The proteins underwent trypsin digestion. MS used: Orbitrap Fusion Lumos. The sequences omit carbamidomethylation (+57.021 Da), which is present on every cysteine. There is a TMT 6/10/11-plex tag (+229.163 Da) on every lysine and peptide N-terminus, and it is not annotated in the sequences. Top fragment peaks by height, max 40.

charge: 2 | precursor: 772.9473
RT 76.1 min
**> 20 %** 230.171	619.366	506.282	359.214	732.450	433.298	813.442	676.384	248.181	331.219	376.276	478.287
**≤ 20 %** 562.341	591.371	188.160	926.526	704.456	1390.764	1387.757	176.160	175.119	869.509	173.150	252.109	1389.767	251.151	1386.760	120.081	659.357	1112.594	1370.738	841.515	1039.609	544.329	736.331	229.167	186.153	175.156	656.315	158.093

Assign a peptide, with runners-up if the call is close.
EFLLHNEGK [near certain, 99%]

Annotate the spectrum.
120.08 is imm(F), 230.17 is tag ion, 251.15 is int(LH), 252.11 is int(HN), 331.22 is a1, 359.21 is b1, 376.28 is y1, 433.30 is y2, 478.29 is a2, 506.28 is b2, 544.33 is y3-H2O, 562.34 is y3, 591.37 is a3, 619.37 is b3, 659.36 is y4-NH3, 676.38 is y4, 704.46 is a4, 732.45 is b4, 813.44 is y5, 841.52 is a5, 869.51 is b5, 926.53 is y6, 1039.61 is y7, 1112.59 is b7

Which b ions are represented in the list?
b1, b2, b3, b4, b5 and b7.

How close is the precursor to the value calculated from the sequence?
With a calculated m/z of 772.9455, the error comes to +2.3 ppm.